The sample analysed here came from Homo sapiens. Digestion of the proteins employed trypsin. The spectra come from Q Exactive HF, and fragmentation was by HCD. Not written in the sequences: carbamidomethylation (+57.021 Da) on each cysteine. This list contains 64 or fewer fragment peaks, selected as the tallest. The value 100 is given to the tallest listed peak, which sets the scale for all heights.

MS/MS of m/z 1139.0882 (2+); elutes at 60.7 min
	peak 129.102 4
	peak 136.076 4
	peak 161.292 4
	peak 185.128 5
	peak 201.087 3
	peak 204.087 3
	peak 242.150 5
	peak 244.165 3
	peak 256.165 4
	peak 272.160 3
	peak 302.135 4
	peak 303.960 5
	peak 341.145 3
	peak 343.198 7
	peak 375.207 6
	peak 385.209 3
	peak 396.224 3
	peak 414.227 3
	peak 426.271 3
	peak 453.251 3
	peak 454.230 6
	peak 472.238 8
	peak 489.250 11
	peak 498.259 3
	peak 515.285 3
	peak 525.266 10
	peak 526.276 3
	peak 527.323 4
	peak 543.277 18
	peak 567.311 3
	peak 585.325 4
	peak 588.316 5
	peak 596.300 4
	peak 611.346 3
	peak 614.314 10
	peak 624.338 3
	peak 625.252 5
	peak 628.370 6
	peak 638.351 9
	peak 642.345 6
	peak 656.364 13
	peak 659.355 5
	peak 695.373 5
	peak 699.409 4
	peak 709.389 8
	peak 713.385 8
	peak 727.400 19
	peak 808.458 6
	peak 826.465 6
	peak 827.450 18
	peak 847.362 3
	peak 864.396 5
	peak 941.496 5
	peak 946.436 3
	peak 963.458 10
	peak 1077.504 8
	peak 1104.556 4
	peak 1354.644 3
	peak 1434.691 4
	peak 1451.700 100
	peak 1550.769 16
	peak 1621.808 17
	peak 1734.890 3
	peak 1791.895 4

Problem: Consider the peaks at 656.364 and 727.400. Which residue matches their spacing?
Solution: The observed gap, 71.036, agrees with the residue mass of alanine (A), 71.037.

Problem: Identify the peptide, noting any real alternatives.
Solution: ALAETGIAVPSYYNPAAVNPMK - 99%

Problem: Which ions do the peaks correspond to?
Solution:
y3 375.207
y4 489.250
y5 588.316
y6 659.355
y8 827.450
y9 941.496
y10 1104.556
y12 1354.644
y13 1451.700
y14 1550.769
y15 1621.808
y16 1734.890
b2 185.128
b3 256.165
b4 385.209
b6 543.277
b7 656.364
b8 727.400
b9 826.465
y1-H2O 129.102
b6-H2O 525.266
b7-H2O 638.351
b8-H2O 709.389
b9-H2O 808.458
a6 515.285
a7 628.370
a8 699.409
internal AE 201.087
internal GIA 242.150
internal TGI 272.160
internal AET 302.135
internal TGIA 343.198
immonium Y 136.076

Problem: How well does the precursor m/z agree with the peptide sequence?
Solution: Error +4.7 ppm vs. calculated m/z 1139.0828.

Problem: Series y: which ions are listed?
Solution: y3, y4, y5, y6, y8, y9, y10, y12, y13, y14, y15 and y16.